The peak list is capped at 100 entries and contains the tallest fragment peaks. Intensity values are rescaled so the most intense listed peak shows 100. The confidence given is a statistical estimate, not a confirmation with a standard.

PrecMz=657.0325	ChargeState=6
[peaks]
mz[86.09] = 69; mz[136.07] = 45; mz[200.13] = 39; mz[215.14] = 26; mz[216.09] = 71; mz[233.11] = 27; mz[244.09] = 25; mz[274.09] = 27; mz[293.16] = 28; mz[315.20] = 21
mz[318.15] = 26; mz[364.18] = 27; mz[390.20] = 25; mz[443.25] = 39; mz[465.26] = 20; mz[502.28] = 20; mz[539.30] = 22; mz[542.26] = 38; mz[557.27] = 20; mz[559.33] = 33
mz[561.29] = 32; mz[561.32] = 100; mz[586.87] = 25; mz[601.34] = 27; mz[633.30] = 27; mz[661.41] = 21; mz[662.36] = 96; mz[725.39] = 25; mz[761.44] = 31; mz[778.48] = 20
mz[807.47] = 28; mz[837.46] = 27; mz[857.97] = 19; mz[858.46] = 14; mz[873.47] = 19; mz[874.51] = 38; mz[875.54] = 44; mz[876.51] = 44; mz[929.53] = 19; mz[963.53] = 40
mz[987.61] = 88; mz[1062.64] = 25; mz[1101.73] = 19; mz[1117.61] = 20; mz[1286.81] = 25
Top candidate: NEPVDRPPVLLIANSQNILATYLSGAQVSTITPTSTR (prob. 90%)
Mods: none | Monoisotopic mass: 3936.0956 Da | Precursor mass error: +14.1 ppm | Intensity explained: 41% | Cleavages seen: 9 of 36 | Measured neutral mass: 3936.151 Da | Order not fixed by the main ion series: N1-E2, P3-L10, L11-N17, I18-Q27, T30-I31, T34-R37
Fragment assignments: 86.09 = imm(L/I), 136.07 = imm(Y), 216.09 = a2, 233.11 = y4 2+, 244.09 = b2, 559.33 = b10 2+, 561.32 = y5, 662.36 = y6, 858.46 = y8-H2O, 876.51 = y8, 929.53 = b17 2+, 963.53 = y9, 1062.64 = y10, 1117.61 = b10

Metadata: The sample was prepared from Homo sapiens. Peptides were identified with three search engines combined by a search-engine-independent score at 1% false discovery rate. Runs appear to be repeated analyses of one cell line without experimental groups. Recorded for this sample: strain: TIG-120; material: dermal fibroblast cells. Proteins were subjected to digestion with trypsin. The instrument in this experiment was TripleTOF 5600. Fragment masses are of low resolution, good to about 0.5 m/z.